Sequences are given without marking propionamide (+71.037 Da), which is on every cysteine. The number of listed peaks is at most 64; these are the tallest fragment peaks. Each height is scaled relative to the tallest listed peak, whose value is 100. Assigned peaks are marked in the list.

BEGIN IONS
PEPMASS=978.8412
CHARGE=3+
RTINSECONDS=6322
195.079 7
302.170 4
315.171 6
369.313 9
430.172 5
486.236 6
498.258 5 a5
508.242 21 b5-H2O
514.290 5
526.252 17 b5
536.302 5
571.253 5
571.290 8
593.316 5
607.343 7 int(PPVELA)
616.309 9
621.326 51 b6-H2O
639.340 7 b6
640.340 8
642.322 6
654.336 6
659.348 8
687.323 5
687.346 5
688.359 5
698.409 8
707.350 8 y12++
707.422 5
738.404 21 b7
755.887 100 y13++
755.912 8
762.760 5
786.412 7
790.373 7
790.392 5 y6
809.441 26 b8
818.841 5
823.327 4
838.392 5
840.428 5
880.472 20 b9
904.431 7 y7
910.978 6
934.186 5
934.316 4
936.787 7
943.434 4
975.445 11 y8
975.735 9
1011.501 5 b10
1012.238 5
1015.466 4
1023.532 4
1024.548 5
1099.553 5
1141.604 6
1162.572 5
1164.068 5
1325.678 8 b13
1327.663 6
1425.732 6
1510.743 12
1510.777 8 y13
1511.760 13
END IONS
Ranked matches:
* (-18.01)-EAIETIVAAMSNLVPPVELANPENQFR	40%

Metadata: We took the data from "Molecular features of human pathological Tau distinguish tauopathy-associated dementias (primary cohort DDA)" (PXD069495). Origin (species): Homo sapiens. Conditions of this sample: material: cerebral cortex; clinical group: chronic traumatic encephalopathy; extract: sarkosyl-insoluble fraction. Protease: trypsin. Run on timsTOF Pro.